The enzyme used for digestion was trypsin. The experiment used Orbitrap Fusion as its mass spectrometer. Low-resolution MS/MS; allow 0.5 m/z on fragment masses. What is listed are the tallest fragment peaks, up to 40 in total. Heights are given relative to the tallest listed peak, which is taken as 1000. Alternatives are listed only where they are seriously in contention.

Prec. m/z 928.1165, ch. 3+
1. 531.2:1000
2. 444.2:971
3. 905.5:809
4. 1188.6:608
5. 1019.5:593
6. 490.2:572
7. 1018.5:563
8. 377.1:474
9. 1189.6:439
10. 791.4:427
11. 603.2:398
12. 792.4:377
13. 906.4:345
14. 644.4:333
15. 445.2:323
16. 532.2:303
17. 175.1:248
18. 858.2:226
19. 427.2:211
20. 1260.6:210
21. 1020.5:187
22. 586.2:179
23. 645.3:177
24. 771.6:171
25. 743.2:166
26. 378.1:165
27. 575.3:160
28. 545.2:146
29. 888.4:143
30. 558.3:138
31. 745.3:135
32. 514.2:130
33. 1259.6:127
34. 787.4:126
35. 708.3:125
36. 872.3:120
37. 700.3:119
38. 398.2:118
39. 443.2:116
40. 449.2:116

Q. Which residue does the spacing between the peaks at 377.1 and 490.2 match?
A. The spacing of 113.1 matches leucine or isoleucine (L/I), whose residue mass is 113.1.

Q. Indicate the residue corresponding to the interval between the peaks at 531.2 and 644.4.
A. The gap equals 113.2 and corresponds to leucine or isoleucine (L/I), which has a residue mass of 113.1.

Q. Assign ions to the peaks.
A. 175.1 y1, 444.2 y4, 531.2 y5, 644.4 y6, 791.4 y7, 905.5 y8, 1188.6 y11, 1259.6 y12, 377.1 b3, 490.2 b4, 603.2 b5, 787.4 b7, 427.2 y4-NH3, 514.2 y5-NH3, 888.4 y8-NH3, 586.2 b5-NH3, 575.3 a5, 1018.5 y9 or b10, 378.1 b3 M+1, 445.2 y4 M+1, 532.2 y5 M+1, 645.3 y6 M+1, 906.4 y8 M+1, 1189.6 y11 M+1

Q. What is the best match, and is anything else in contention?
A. NDM[Oxidation]LILASSGTGAM[Oxidation]EAGIINFLSPGDR
Confidence: very strong, 99%
Other possibilities: -

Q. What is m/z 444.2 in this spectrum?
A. The identity of the m/z 444.2 peak is y4: the last 4 residues (PGDR), charge 1+.

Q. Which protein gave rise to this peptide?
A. Serine--glyoxylate transaminase (Tery_3167, Q10ZM9), residues 54 to 80.